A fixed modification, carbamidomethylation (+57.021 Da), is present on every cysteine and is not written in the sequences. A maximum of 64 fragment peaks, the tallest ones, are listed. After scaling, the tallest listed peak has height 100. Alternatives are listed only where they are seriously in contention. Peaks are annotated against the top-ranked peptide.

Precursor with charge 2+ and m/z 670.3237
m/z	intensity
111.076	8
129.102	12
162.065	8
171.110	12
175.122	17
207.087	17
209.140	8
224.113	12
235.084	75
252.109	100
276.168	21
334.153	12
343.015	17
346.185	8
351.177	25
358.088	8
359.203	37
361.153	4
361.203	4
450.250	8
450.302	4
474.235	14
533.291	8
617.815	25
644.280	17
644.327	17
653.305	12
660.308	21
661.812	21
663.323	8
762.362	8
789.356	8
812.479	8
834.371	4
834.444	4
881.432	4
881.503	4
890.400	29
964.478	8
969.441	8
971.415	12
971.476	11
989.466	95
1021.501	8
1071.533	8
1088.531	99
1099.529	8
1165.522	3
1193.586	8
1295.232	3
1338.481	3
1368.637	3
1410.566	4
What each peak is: 175.12 y_1 | 359.20 y_3 | 474.24 y_4 | 660.31 y_5 | 789.36 y_6 | 890.40 y_7 | 989.47 y_8 | 1088.53 y_9 | 252.11 b_2 | 351.18 b_3 | 450.25 b_4 | 1165.52 b_10 | 971.48 y_8-18 | 235.08 b_2-17 | 334.15 b_3-17 | 533.29 b_5-18 | 663.32 b_6-17 | 224.11 a_2 | 661.81 precursor-17^2
Putative IDs:
1) NHVVTEWDSPR	99%
Error: +0.9 ppm
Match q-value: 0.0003
From protein: (S)-2-hydroxy-acid oxidase (LOC101506877, A0A1S2YHL1)
Protein's organism: Cicer arietinum

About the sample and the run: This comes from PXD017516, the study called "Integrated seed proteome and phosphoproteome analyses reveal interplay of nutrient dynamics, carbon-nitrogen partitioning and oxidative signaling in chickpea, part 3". The material is from Cicer arietinum. Protein cleavage by trypsin. The peptides were measured on TripleTOF 6600.